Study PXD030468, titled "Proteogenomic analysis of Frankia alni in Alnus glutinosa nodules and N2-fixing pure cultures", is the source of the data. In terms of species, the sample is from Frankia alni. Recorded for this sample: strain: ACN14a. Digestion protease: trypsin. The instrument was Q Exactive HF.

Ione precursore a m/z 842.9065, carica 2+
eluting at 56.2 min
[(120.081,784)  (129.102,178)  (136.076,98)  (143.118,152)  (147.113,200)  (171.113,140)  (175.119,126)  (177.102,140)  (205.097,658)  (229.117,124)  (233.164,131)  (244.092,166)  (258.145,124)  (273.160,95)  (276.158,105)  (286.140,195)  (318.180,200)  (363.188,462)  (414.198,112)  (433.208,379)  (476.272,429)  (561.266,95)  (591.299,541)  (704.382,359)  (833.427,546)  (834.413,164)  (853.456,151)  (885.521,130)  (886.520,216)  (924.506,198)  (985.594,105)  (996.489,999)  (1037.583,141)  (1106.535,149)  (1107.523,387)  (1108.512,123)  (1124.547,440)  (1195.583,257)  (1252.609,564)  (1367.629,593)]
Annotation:
* 147.113 = y1
* 276.158 = y2
* 363.188 = y3
* 476.272 = y4
* 591.299 = y5
* 704.382 = y6
* 833.427 = y7
* 996.489 = y8
* 1124.547 = y9
* 1195.583 = y10
* 1252.609 = y11
* 1367.629 = y12
* 205.097 = b2
* 318.180 = b3
* 433.208 = b4
* 561.266 = b6
* 129.102 = y1-18
* 258.145 = y2-18
* 1106.535 = y9-18
* 1107.523 = y9-17
* 177.102 = a2
* 143.118 = int GL-28
* 171.113 = int GL
* 229.117 = int LD
* 244.092 = int DGA
* 286.140 = int GLD
* 120.081 = imm F
* 136.076 = imm Y
Leading candidate: FGLDGAQYEIDLSEK (almost certain, 99%)
Elemental formula: C75H113N17O27
Theoretical neutral mass: 1683.7992 Da
Mass error: -0.4 ppm
Matched intensity: 85%
Cleavages seen: 13 of 14
Protein: Lysyl tRNA synthetase-like protein (FRAAL5690, Q0RDZ4)
Measured neutral mass: 1683.798 Da
Order not shown by the fragments: F1-G2